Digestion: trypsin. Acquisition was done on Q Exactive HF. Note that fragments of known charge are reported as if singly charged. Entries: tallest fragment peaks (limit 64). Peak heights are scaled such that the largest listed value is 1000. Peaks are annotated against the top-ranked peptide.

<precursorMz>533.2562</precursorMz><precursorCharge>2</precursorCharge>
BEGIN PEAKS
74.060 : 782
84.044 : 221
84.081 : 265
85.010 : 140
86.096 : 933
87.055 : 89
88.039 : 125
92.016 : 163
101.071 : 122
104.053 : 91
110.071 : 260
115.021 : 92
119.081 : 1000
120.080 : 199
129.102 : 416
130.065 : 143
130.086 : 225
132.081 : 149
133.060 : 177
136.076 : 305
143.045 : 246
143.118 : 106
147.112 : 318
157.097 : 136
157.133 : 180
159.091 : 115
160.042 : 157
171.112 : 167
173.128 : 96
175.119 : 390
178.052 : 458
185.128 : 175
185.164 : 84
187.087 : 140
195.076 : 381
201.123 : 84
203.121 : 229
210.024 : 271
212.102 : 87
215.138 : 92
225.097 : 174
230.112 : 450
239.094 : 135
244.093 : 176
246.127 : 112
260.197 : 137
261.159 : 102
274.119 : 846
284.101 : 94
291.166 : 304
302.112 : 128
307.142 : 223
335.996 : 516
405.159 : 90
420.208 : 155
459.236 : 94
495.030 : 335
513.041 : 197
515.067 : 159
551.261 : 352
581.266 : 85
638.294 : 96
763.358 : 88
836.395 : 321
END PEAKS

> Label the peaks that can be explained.
147.112: y(1) +K
307.142: y(2) +C[Carbamidomethyl]
551.261: y(4) +PF
638.294: y(5) +S
836.395: y(7) +PT
230.112: b(2) +TQ
129.102: y(1)-H2O
130.086: y(1)-NH3
212.102: b(2)-H2O
74.060: a(1)
405.159: internal-PFC[Carbamidomethyl]
84.044: immonium Q-NH3
84.081: immonium K-NH3
101.071: immonium Q
120.080: immonium F

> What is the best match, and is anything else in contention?
- TQPTSPFC[Carbamidomethyl]K, probability 99%